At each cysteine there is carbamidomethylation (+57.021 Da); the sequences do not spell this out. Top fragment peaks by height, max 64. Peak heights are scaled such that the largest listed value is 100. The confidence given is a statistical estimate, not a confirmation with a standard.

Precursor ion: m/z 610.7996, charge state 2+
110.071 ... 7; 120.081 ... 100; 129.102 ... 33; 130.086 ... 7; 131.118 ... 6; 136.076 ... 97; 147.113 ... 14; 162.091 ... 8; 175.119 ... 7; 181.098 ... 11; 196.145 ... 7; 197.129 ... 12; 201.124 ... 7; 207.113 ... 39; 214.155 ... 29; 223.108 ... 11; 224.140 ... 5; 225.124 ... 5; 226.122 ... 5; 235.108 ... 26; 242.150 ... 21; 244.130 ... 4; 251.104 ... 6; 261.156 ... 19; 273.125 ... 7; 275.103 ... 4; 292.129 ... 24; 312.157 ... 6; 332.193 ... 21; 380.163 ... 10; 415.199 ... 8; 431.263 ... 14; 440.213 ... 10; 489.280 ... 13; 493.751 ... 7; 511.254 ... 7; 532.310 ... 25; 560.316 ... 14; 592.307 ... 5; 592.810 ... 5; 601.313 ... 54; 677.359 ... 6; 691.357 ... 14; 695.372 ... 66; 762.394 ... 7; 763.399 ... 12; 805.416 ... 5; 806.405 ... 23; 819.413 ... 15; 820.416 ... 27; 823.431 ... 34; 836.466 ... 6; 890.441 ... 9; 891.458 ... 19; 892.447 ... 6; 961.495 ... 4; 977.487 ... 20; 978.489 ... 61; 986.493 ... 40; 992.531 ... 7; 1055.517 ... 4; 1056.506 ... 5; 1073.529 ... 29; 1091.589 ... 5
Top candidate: FSYQYTVANK
Confidence: 99%
Molecular formula: C57H81N13O17 | Monoisotopic mass: 1219.5873 Da | Precursor error: -2.2 ppm | Matched intensity: 59% | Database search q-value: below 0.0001 | Measured neutral mass: 1219.585 Da
Annotation: 120.081: Imm-F, 136.076: Imm-Y, 695.372: y6, 986.493: y8, 207.113: a2, 823.431: y7, 129.102: y1-18, 1073.529: y9, 235.108: b2, 532.310: y5, 292.129: internal YQ, 806.405: y7-17, 332.193: y3, 261.156: y2, 147.113: y1, 431.263: y4, 223.108: internal SY-28, 380.163: b3-18, 493.751: y8^2, 201.124: internal TV, 130.086: y1-17, 677.359: y6-18, 251.104: internal SY, 805.416: y7-18, 1056.506: y9-17, 1055.517: y9-18, 244.130: y2-17

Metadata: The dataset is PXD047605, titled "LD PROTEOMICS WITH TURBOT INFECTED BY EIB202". Sample species: Scophthalmus maximus. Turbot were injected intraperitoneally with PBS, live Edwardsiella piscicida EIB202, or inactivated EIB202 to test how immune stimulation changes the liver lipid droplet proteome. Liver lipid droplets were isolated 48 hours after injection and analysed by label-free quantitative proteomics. Recorded for this sample: material: liver lipid droplets; time: 48 hours post-injection; treatment: PBS injection (control). The peptides come from proteins digested with trypsin. Data were collected with HCD fragmentation on Q Exactive HF.